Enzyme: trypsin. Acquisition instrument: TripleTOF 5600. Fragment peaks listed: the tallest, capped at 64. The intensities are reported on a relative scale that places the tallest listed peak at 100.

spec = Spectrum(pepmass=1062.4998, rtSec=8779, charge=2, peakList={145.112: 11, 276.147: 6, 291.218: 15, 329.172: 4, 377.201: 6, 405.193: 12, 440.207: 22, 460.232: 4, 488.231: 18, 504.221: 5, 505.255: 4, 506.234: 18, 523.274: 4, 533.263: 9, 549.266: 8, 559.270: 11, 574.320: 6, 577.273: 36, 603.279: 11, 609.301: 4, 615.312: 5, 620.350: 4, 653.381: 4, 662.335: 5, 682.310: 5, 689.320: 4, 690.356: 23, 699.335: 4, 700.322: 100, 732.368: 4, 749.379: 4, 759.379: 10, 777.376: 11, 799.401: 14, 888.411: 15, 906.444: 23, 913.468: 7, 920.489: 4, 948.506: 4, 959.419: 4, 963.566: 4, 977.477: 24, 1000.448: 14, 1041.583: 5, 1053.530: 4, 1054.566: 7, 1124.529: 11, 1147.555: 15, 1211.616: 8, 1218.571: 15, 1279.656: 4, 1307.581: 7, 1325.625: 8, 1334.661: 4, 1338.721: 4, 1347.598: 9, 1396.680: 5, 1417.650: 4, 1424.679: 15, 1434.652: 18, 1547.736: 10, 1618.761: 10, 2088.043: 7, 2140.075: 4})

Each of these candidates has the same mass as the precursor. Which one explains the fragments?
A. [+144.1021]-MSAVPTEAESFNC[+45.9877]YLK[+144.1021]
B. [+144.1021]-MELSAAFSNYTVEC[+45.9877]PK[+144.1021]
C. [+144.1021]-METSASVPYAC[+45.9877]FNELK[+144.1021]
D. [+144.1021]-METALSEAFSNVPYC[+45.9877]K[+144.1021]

(D)
Match counts for b and y ions: 4 for A, 4 for B, 5 for C and 21 for D.

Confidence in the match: near certain
Labelled peaks:
ion	m/z
y1	291.218
y2	440.207
y3	603.279
y4	700.322
y5	799.401
y8	1147.555
y9	1218.571
y10	1347.598
y11	1434.652
y12	1547.736
y13	1618.761
b1	276.147
b2	405.193
b3	506.234
b4	577.273
b5	690.356
b7	906.444
b8	977.477
b9	1124.529
b11	1325.625
b12	1424.679
y4-H2O	682.310
y11-NH3	1417.650
b3-H2O	488.231
b4-H2O	559.270
b6-H2O	759.379
b7-H2O	888.411
b11-H2O	1307.581
a2	377.201
a12	1396.680